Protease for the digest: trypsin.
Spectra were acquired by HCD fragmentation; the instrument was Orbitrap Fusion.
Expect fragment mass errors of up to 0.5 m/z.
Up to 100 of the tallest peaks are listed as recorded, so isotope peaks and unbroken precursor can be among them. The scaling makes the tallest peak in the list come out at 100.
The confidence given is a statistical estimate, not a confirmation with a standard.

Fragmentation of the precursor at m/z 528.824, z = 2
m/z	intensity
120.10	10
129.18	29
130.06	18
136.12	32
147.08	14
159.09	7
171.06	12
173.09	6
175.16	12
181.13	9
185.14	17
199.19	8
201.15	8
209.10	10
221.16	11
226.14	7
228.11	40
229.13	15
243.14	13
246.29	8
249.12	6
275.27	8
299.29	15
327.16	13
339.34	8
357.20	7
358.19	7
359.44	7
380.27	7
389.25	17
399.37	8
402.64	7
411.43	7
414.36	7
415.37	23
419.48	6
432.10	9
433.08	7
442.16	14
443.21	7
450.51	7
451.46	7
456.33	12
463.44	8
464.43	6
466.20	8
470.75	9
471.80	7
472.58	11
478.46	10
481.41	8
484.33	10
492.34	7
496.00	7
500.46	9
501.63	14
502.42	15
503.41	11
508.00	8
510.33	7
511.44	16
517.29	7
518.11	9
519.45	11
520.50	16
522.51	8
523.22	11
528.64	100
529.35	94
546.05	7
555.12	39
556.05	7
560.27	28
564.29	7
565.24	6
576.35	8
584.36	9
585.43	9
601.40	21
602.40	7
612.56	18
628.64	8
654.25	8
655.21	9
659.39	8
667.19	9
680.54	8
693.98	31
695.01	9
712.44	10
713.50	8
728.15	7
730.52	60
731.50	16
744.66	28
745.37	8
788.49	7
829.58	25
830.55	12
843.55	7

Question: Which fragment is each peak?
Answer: y1 +K at 147.08, y2 +K at 275.27, y3 +N at 389.25, y4 +I at 502.42, y5 +V at 601.40, y6 +E at 730.52, y7 +V at 829.58, y7++ at 415.37, b3 +GGL at 228.11, b4 +V at 327.16, b5 +E at 456.33, y1-H2O at 129.18, y4-H2O at 484.33, y6-H2O at 712.44, y5 13C at 602.40, y6 13C at 731.50, y7 13C at 830.55

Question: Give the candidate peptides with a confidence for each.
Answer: GGLVEVINKK - 0.99